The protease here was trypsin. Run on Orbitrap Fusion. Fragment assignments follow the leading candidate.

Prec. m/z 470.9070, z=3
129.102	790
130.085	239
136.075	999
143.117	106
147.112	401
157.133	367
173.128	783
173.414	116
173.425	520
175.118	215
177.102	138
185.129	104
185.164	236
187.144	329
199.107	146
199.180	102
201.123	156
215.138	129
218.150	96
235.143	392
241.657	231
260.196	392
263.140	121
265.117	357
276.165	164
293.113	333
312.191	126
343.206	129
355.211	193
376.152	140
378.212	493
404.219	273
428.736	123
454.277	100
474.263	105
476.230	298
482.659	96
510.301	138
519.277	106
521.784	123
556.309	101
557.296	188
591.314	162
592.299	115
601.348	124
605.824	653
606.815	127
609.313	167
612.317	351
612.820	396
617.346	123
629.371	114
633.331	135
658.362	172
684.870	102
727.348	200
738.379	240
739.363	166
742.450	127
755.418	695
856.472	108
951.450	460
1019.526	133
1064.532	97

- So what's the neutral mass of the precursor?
  From (m/z − 1.00728) × 3 we get 1409.699 Da.

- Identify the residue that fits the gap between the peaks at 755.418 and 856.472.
  The two peaks differ by 101.054; this matches threonine (T), residue mass 101.048.

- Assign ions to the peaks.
  129.102 is y1-H2O | 130.085 is y1-NH3 | 136.075 is immonium Y | 147.112 is y1 | 201.123 is y2-NH3 | 218.150 is y2 | 235.143 is a2 | 263.140 is b2 | 355.211 is y3 | 378.212 is y7(2+) | 428.736 is y8(2+) | 454.277 is y4 | 601.348 is y5 | 609.313 is internal PGFVHA | 658.362 is y6 | 755.418 is y7 | 856.472 is y8 | 1019.526 is y9

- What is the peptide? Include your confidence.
  VYEYTPGFVHAK [0.99]

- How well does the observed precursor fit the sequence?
  The mass error is +0.9 ppm, as the calculated m/z is 470.9066.

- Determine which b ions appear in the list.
  b2.

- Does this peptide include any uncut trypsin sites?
  None present.